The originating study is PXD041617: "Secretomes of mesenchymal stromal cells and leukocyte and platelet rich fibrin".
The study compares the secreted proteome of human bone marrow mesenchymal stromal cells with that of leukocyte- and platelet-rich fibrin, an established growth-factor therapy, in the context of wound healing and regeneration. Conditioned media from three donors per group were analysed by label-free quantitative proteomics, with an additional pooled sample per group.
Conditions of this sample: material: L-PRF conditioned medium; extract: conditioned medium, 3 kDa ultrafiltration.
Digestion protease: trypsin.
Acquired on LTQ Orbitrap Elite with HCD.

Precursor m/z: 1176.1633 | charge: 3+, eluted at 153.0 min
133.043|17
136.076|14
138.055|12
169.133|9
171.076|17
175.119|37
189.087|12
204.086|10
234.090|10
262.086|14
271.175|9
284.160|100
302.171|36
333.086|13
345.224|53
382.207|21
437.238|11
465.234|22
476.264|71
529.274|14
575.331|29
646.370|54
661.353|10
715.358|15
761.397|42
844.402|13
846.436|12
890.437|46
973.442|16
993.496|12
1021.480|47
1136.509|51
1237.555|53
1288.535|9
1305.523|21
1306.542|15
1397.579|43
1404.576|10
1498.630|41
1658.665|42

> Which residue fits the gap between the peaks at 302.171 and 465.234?
The observed gap, 163.063, agrees with the residue mass of tyrosine (Y), 163.063.

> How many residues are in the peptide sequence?
Residue count: 30.

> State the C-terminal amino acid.
The residue is arginine (R).

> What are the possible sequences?
STIYPVGQFWEEGC[Carbamidomethyl]DVC[Carbamidomethyl]TC[Carbamidomethyl]TDMEDAVMGLR
Conf.: 99%

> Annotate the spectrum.
immonium C(cam) at 133.043, immonium Y at 136.076, b2-H2O at 171.076, y1 at 175.119, b2 at 189.087, int C[Carbamidomethyl]T-CO at 234.090, int C[Carbamidomethyl]T at 262.086, y2-NH3 at 271.175, b3-H2O at 284.160, b3 at 302.171, int GC[Carbamidomethyl]D at 333.086, y3 at 345.224, int PVGQ at 382.207, a4 at 437.238, b4 at 465.234, y4 at 476.264, int PVGQF at 529.274, y5 at 575.331, y6 at 646.370, b6 at 661.353, int PVGQFW at 715.358, y7 at 761.397, b8 at 846.436, y8 at 890.437, b9 at 993.496, y9 at 1021.480, y10 at 1136.509, y11 at 1237.555, y12 at 1397.579, y13 at 1498.630, y14 at 1658.665

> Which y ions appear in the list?
y1, y3, y4, y5, y6, y7, y8, y9, y10, y11, y12, y13 and y14.